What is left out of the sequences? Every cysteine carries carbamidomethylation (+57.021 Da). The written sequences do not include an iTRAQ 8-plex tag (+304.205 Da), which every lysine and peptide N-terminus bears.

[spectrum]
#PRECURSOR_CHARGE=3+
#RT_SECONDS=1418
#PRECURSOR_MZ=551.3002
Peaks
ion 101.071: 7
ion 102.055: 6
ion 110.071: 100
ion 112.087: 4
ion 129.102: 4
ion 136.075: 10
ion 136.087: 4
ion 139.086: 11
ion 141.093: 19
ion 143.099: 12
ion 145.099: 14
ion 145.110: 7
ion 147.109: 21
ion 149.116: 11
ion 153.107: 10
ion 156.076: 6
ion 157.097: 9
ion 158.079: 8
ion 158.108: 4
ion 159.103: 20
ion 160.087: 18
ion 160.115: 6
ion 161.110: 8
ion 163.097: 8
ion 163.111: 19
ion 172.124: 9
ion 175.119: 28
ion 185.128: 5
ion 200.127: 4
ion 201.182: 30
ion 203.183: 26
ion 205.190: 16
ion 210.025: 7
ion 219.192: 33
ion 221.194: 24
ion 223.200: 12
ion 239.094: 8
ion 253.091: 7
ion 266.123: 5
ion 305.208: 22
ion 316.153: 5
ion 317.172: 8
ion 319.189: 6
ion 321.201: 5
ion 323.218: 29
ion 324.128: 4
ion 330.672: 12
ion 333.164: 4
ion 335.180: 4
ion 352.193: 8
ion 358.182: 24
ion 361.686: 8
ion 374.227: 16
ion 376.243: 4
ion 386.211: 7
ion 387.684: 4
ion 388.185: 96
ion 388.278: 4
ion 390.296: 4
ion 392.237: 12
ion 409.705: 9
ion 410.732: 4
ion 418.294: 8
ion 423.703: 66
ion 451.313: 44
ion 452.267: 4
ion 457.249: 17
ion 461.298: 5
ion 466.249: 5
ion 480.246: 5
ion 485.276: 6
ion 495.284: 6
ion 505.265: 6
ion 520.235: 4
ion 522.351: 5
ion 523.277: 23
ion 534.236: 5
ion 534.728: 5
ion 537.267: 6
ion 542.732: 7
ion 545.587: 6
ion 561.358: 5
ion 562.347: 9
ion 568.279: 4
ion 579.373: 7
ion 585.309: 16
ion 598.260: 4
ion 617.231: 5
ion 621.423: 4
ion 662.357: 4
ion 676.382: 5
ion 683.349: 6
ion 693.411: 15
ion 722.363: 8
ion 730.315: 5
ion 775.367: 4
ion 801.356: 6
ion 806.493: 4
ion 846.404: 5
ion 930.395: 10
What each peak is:
- 451.313: y1
- 579.373: y2
- 693.411: y3
- 806.493: y4
- 392.237: b1
- 523.277: b2
- 330.672: b3^2+
- 775.367: b4
- 388.185: b4^2+
- 846.404: b5
- 423.703: b5^2+
- 480.246: b6^2+
- 537.267: b7^2+
- 561.358: y2-18
- 562.347: y2-17
- 676.382: y3-17
- 505.265: b2-18
- 495.284: a2
- 324.128: int HDA
- 101.071: imm. Q
- 110.071: imm. H
- 305.208: intact tag
ID: SMHDALNQK
Probability correct: 0.90
Modifications: only the fixed ones
Calculated monoisotopic mass: 1650.8973 Da
Error: -11.2 ppm
Bonds covered: 8 of 8
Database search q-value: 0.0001
Specificity: one end was not made by the enzyme
Residues the ladder does not order: none

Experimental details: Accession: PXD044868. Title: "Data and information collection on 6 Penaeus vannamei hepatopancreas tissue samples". The biological material was derived from Penaeus vannamei. The protease here was trypsin. What were the spectra measured on? Q Exactive HF.